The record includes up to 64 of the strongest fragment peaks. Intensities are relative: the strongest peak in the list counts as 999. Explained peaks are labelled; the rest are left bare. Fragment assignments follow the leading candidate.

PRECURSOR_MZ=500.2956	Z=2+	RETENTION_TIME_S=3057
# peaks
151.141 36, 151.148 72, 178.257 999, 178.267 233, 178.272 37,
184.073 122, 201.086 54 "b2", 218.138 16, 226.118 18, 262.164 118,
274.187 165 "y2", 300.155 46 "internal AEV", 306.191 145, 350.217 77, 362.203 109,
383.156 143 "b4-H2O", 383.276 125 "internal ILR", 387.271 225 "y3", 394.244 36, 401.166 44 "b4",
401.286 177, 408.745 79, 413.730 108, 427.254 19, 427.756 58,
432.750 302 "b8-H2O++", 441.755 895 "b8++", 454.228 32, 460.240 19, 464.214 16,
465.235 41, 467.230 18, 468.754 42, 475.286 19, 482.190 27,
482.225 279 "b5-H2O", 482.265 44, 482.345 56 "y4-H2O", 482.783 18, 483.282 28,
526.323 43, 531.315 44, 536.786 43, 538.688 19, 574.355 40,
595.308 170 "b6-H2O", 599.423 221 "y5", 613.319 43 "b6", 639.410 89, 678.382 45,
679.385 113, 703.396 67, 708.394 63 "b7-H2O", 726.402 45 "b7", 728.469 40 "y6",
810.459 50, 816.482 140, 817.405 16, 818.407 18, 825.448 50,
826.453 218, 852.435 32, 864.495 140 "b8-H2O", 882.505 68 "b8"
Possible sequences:
1) EAAEVILRV - firm
Mods: none
Precursor error: +0.6 ppm
Bonds covered: 6 of 8
Taxon: Homo sapiens
Precursor neutral mass: 998.577 Da
Order not fixed by the main ion series: E1-A2, V5-I6
Probable co-eluting peptide: ATFFGEVVK (2+, m/z 499.27): b4 467.230, y5 531.315, y6 678.382, y7 825.448

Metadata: This one is from Homo sapiens. Experimental condition: material: brain tumor tissue; clinical group: medulloblastoma; extract: HLA class I immunoprecipitation (W6/32). The workflow contained no protease digestion step. MS/MS on Orbitrap Fusion Lumos, fragmentation by CID.